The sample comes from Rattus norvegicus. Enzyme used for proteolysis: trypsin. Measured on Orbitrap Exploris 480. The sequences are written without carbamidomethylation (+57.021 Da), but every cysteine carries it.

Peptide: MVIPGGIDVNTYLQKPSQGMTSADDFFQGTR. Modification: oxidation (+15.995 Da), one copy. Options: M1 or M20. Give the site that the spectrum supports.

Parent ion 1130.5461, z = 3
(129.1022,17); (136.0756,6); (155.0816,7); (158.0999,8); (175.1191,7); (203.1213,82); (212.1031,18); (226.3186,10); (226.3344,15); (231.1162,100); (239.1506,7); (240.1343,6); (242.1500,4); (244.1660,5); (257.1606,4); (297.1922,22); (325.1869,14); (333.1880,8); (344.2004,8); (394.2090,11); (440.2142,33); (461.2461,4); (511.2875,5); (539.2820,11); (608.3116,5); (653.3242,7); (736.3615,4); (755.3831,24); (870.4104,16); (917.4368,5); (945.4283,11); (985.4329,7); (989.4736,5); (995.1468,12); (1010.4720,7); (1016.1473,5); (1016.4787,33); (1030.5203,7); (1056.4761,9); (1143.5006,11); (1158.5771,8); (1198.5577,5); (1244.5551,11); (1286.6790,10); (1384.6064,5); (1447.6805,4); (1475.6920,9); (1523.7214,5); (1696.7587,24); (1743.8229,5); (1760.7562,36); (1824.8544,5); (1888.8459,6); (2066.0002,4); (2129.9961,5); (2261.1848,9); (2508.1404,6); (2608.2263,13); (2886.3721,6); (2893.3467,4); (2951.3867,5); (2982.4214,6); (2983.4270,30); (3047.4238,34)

It is M20, and not M1, that fits b2 at 231.1162, b3 at 344.2004 and y16 at 1760.7562. The site is M20, and the peptide is written MVIPGGIDVNTYLQKPSQGM(ox)TSADDFFQGTR.

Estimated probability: 0.99
Assigned peaks: 136.08 imm Y, 155.08 internal PG, 175.12 y1, 203.12 a2, 212.10 internal PGG, 231.12 b2, 242.15 internal LQ, 257.16 internal QK, 325.19 internal IPGG, 333.19 y3, 344.20 b3, 440.21 internal PGGID, 461.25 y4, 539.28 internal PGGIDV, 608.31 y5, 755.38 y6, 870.41 y7, 985.43 y8, 1016.15 y28+++, 1056.48 y9, 1143.50 y10, 1158.58 b22-H2O++, 1244.56 y11, 1384.61 y13-CH4SO, 1523.72 y28++, 1696.76 y16-CH4SO, 1760.76 y16, 1824.85 y17-CH4SO, 1888.85 y17, 2066.00 y19-CH4SO, 2130.00 y19, 2508.14 y22, 2982.42 y28-CH4SO